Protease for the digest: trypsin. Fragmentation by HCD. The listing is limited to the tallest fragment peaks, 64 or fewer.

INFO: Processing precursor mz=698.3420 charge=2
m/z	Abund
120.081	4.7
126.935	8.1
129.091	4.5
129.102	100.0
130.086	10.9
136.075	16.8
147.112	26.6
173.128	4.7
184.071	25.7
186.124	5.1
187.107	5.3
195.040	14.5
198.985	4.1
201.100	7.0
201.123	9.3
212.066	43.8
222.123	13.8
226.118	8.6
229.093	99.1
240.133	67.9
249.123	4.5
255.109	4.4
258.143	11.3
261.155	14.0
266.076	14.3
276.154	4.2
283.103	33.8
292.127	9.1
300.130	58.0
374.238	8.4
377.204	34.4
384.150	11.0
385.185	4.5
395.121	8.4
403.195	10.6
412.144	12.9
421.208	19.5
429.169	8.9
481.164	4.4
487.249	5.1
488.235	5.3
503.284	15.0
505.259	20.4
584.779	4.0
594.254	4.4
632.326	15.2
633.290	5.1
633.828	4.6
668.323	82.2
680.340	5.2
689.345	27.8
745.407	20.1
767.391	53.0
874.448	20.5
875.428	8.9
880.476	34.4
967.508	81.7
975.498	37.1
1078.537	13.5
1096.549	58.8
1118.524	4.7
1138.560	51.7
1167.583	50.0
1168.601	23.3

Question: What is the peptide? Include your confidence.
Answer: NNAESLVYQTEK 99%

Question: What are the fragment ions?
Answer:
* 129.102 = y1-H2O
* 130.086 = y1-NH3
* 136.075 = Y immonium
* 147.112 = y1
* 173.128 = int(SL-CO)
* 201.100 = a2
* 201.123 = int(SL)
* 212.066 = b2-NH3
* 229.093 = b2
* 258.143 = y2-H2O
* 276.154 = y2
* 283.103 = b3-NH3
* 292.127 = int(YQ)
* 300.130 = b3
* 377.204 = y3
* 412.144 = b4-NH3
* 429.169 = b4
* 487.249 = y4-H2O
* 488.235 = y4-NH3
* 505.259 = y4
* 668.323 = y5
* 767.391 = y6
* 880.476 = y7
* 967.508 = y8
* 1078.537 = y9-H2O
* 1096.549 = y9
* 1167.583 = y10

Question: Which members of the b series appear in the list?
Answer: b2, b3 and b4.

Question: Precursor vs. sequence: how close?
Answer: Calculated m/z 698.3412 implies an error of +1.2 ppm.

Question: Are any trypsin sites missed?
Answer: No missed cleavages.

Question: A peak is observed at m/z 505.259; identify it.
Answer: At m/z 505.259 the ion is y4, which denotes the last 4 residues (QTEK), charge 1+.